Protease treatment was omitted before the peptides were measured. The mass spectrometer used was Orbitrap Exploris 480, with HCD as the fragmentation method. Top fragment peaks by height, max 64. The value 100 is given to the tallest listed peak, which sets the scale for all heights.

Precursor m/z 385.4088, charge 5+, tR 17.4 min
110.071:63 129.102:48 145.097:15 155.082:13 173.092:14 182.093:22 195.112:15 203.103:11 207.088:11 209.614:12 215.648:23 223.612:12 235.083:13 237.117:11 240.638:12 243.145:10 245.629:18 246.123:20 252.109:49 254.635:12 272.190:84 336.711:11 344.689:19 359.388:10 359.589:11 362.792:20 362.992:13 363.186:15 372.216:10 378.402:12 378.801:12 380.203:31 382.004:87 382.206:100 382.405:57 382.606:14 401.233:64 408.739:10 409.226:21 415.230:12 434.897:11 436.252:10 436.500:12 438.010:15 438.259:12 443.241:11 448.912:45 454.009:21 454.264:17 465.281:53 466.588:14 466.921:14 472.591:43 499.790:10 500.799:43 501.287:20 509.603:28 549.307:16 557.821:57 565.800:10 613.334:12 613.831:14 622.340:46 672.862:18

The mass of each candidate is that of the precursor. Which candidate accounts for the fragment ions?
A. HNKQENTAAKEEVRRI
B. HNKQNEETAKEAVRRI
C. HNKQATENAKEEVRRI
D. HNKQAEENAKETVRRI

Choice C, HNKQATENAKEEVRRI. Matching b and y ions: 9 for A, 5 for B, 15 for C and 7 for D.

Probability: 99%
Peak assignments: 110.071: Imm-H, 145.097: internal AT-CO, 155.082: internal AT-H2O, 173.092: internal AT, 182.093: b(3)-NH3^2, 235.083: b(2)-NH3, 243.145: internal NK, 245.629: b(4)-H2O^2, 246.123: b(4)-NH3^2, 252.109: b(2), 254.635: b(4)^2, 272.190: y(4)^2, 336.711: y(5)^2, 372.216: y(9)^3, 380.203: b(3), 382.004: precursor-NH3^5, 382.206: precursor-NH3^5 iso1, 382.405: precursor-NH3^5 iso2, 382.606: precursor-NH3^5 iso3, 401.233: y(6)^2, 415.230: y(10)^3, 448.912: y(11)^3, 465.281: y(7)^2, 472.591: y(12)^3, 500.799: y(8)^2, 549.307: y(9)-NH3^2, 557.821: y(9)^2, 613.334: y(10)-H2O^2, 613.831: y(10)-NH3^2, 622.340: y(10)^2, 672.862: y(11)^2